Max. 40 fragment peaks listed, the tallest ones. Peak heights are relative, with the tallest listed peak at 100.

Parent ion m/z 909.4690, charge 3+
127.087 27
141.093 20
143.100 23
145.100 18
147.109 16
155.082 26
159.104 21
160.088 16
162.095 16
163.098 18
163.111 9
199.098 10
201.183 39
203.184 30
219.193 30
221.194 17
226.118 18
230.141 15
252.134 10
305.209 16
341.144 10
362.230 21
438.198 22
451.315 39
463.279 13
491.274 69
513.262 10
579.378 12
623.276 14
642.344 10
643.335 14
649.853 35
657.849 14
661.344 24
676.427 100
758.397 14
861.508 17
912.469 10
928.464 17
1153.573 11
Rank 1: [+304.2054]-GEP[+15.9949]GPP[+15.9949]GPAGFAGPPGADGQPGAK[+304.2054]
Confidence in the match: less likely, 35%
Next best: none of these (more likely than not, 65%)
Neutral mass: 2725.385 Da
Identified fragments: 676.427 (y4) | 491.274 (b2) | 451.315 (y1) | 649.853 (y11^2) | 127.087 (GP-CO internal) | 155.082 (GP internal) | 661.344 (b4) | 438.198 (P[+15.9949]GPP[+15.9949]G internal) | 362.230 (b1) | 226.118 (QP internal) | 928.464 (b7) | 861.508 (y6) | 758.397 (b5) | 643.335 (b4-H2O) | 463.279 (a2) | 579.378 (y3) | 1153.573 (b10) | 341.144 (PGAD internal) | 252.134 (GPP internal)

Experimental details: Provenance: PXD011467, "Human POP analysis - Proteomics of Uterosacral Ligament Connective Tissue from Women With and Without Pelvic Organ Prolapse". Organism: Homo sapiens. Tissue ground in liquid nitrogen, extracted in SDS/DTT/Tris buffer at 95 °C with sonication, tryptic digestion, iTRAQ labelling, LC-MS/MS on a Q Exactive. The sample: material: uterosacral ligament connective tissue. enzyme=trypsin. Analysis was carried out on Q Exactive.